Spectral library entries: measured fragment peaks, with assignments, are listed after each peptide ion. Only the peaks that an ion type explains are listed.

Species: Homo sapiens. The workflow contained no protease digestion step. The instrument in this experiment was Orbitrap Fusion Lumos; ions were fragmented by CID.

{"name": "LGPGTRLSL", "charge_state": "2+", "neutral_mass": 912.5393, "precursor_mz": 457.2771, "peaks": [[219.134, 1, "y_2"], [363.219, 17, "y_7-H2O++"], [372.224, 100, "y_7++"], [382.724, 2, "b_8-H2O++"], [391.729, 6, "b_8++"], [400.734, 9, "y_8++"], [488.319, 1, "y_4"], [582.336, 1, "b_6"], [589.366, 2, "y_5"], [646.388, 3, "y_6"], [695.419, 3, "b_7"], [743.441, 5, "y_7"], [782.452, 2, "b_8"], [800.463, 4, "y_8"]]}
Conf.: 0.99

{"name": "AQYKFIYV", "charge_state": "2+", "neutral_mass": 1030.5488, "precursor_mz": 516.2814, "peaks": [[183.076, 7, "b_2-NH3"], [200.103, 16, "b_2"], [261.160, 1, "FI internal"], [277.155, 1, "IY internal"], [281.149, 57, "y_2"], [292.165, 3, "YK internal"], [363.166, 8, "b_3"], [448.738, 2, "b_7-H2O++"], [449.230, 3, "b_7-NH3++"], [457.742, 38, "b_7++"], [480.763, 2, "y_7++"], [481.265, 2, "y_7++ iso1"], [491.261, 3, "b_4"], [541.302, 2, "y_4"], [552.317, 3, "YKFI internal"], [638.333, 4, "b_5"], [669.398, 12, "y_5"], [734.388, 2, "b_6-NH3"], [751.414, 100, "b_6"], [832.461, 83, "y_6"], [897.452, 2, "b_7-NH3"], [914.478, 76, "b_7"], [943.494, 2, "y_7-NH3"]]}
Conf.: 0.99

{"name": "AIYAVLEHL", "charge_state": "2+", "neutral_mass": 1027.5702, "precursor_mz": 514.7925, "peaks": [[269.161, 23, "y_2"], [348.193, 20, "b_3"], [398.203, 43, "y_3"], [419.230, 30, "b_4"], [422.731, 41, "y_7++"], [449.245, 66, "b_8++"], [470.268, 13, "y_8-H2O++"], [610.357, 30, "y_5"], [631.382, 32, "b_6"], [681.393, 20, "y_6"], [760.431, 18, "b_7"], [844.459, 98, "y_7"], [897.485, 100, "b_8"]]}
Conf.: 0.99